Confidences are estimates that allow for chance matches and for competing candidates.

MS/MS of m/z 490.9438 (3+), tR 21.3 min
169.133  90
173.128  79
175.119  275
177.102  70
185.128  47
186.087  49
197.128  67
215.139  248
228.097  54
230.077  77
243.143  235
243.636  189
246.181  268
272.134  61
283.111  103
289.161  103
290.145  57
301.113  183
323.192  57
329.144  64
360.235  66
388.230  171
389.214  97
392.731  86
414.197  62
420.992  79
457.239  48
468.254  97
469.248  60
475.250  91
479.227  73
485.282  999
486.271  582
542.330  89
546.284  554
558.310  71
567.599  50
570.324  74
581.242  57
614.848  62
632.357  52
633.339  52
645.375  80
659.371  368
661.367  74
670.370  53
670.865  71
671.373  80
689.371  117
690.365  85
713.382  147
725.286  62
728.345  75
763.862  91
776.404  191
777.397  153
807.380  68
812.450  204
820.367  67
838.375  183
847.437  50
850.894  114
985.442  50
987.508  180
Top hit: IELKDNVIANDVK
How sure: near certain, 99%
PTMs: none
Chemical formula: C64H111N17O22
Calculated monoisotopic mass: 1469.8090 Da
Precursor error: +0.4 ppm
Share of listed intensity explained: 31%
Bond coverage: 8 of 12
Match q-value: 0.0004
Residues the ladder does not order: I1-E2, D5-N6, N10-D11, V12-K13
Peak labels:
169.133  90 ?
173.128  79 ?
175.119  275 ?
177.102  70 ?
185.128  47 ?
186.087  49 ?
197.128  67 ?
215.139  248 a2+
228.097  54 ?
230.077  77 ?
243.143  235 ?
243.636  189 ?
246.181  268 y2+
272.134  61 ?
283.111  103 ?
289.161  103 ?
290.145  57 ?
301.113  183 int AND
323.192  57 ?
329.144  64 int DNV
360.235  66 ?
388.230  171 ?
389.214  97 ?
392.731  86 ?
414.197  62 int IAND
420.992  79 ?
457.239  48 y4-H2O+
468.254  97 ?
469.248  60 ?
475.250  91 y4+
479.227  73 ?
485.282  999 ?
486.271  582 ?
542.330  89 ?
546.284  554 y5+
558.310  71 y10++
567.599  50 ?
570.324  74 ?
581.242  57 ?
614.848  62 y11++
632.357  52 ?
633.339  52 ?
645.375  80 ?
659.371  368 y6+
661.367  74 ?
670.370  53 y12-H2O++
670.865  71 ?
671.373  80 ?
689.371  117 ?
690.365  85 ?
713.382  147 b6+
725.286  62 ?
728.345  75 ?
763.862  91 ?
776.404  191 ?
777.397  153 ?
807.380  68 ?
812.450  204 b7+
820.367  67 ?
838.375  183 ?
847.437  50 ?
850.894  114 ?
985.442  50 ?
987.508  180 y9+

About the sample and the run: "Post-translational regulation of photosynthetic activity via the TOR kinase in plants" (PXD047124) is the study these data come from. Source organism: Nicotiana benthamiana. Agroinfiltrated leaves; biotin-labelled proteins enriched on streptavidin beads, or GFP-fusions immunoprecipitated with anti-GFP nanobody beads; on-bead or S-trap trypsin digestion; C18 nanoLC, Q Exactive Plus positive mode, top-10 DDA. Peptides were produced with trypsin as the protease. For these spectra the fragmentation method was HCD.